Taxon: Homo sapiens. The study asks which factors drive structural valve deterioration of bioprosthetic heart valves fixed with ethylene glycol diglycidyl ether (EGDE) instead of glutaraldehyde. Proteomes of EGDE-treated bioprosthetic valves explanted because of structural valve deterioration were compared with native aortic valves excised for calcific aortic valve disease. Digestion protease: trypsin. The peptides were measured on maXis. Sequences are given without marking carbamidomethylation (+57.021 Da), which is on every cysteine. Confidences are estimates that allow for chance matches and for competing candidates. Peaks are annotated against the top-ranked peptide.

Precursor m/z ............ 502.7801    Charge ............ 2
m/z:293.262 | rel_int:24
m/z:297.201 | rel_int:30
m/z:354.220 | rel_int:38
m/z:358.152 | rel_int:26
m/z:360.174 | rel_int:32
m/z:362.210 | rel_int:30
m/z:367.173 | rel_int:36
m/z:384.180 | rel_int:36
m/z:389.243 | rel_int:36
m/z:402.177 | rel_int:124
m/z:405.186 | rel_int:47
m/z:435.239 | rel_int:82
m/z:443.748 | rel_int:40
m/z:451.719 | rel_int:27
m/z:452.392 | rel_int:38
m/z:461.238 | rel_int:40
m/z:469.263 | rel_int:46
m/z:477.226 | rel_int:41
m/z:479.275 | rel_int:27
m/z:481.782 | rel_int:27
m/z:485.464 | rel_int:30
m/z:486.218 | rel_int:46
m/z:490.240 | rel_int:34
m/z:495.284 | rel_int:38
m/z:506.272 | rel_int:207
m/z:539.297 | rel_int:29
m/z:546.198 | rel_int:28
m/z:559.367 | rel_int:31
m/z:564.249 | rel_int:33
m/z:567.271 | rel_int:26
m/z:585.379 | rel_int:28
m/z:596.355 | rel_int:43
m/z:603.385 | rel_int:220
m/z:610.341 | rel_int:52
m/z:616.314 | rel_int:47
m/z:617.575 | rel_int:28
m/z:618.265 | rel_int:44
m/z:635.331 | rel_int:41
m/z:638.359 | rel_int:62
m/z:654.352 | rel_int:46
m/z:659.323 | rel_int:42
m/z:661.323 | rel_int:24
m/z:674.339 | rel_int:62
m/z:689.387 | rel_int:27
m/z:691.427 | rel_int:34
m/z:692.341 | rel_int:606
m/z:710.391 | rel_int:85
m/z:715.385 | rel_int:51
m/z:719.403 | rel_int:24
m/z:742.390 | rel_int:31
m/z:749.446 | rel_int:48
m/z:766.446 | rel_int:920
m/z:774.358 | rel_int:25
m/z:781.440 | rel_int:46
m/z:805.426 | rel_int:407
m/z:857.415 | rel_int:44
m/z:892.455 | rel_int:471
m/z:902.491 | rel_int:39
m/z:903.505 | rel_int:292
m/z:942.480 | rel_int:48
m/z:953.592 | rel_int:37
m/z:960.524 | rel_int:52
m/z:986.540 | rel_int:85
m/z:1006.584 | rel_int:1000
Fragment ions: 603.385 = y5 | 766.446 = y6 | 903.505 = y7 | 402.177 = b3 | 616.314 = b5 | 585.379 = y5-18 | 443.748 = y7-17^2+
What it could be:
1) THYTITIR (confidence 0.90)
Modifications: none | Theoretical neutral mass: 1003.5451 Da | Precursor error: +0.6 ppm | Cleavages seen: 4 of 7 | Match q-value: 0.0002 | Protein: Tenascin (TNC, P24821) | Residues: 1229-1236 | Organism: Homo sapiens | Neutral mass: 1003.546 Da | Cleavage: one end was not made by the enzyme | Residues whose order the peaks leave open: T4-I5, T6-R8